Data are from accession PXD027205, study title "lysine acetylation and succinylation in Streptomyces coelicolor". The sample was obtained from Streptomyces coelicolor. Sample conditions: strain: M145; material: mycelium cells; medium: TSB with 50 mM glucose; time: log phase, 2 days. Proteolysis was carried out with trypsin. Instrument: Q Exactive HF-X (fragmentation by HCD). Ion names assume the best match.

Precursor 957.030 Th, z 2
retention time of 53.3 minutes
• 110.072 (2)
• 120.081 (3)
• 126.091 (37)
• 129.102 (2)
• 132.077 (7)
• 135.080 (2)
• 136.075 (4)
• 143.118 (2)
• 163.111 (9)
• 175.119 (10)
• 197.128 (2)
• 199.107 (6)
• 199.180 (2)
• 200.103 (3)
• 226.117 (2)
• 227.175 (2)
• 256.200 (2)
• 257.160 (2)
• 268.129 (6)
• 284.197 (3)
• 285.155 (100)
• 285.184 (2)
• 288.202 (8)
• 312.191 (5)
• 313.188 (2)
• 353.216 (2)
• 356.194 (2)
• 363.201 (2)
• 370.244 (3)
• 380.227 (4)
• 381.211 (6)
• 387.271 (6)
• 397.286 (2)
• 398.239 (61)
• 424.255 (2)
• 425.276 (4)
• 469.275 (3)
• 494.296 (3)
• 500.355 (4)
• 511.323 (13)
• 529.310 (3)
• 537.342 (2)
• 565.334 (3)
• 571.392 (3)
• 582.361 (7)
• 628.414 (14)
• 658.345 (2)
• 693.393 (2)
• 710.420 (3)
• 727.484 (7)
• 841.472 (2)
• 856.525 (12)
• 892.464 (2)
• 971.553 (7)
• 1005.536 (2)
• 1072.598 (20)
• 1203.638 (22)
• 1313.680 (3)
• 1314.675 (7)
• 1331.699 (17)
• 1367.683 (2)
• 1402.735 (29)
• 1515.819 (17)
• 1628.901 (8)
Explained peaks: 285.155 is b2, 398.239 is b3, 126.091 is immonium K(ac)-NH3, 1402.735 is y13, 1203.638 is y11, 1072.598 is y10, 1515.819 is y14, 1331.699 is y12, 628.414 is y6, 511.323 is b4, 856.525 is y8, 175.119 is y1, 288.202 is y2, 1628.901 is y15, 727.484 is y7, 971.553 is y9, 1314.675 is y12-NH3, 582.361 is b5, 381.211 is b3-NH3, 268.129 is b2-NH3, 387.271 is y3, 500.355 is y4, 380.227 is b3-H2O, 370.244 is a3, 284.197 is internal K(+42.01)L, 1313.680 is y12-H2O, 710.420 is b6, 565.334 is b5-NH3, 494.296 is b4-NH3, 200.103 is internal AQ, 571.392 is y5, 313.188 is internal LAQ, 693.393 is b6-NH3, 227.175 is internal LL, 256.200 is internal K(+42.01)L-CO, 143.118 is immonium K(ac), 257.160 is a2, 199.180 is internal LL-CO
Peptide: NK(+42.01)LLAQMTDEVGALVLR
Confidence in the match: firm, 99%
Runners-up: none found
Elemental formula: C83H145N23O26S
Theoretical neutral mass: 1912.0452 Da
Explained intensity: 86%
Bond coverage: 15 of 16
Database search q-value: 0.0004
From protein: Uncharacterized protein (SCO2999, Q8CJY0)
Location: 1237-1253
Protein's organism: Streptomyces coelicolor
Precursor neutral mass: 1912.045 Da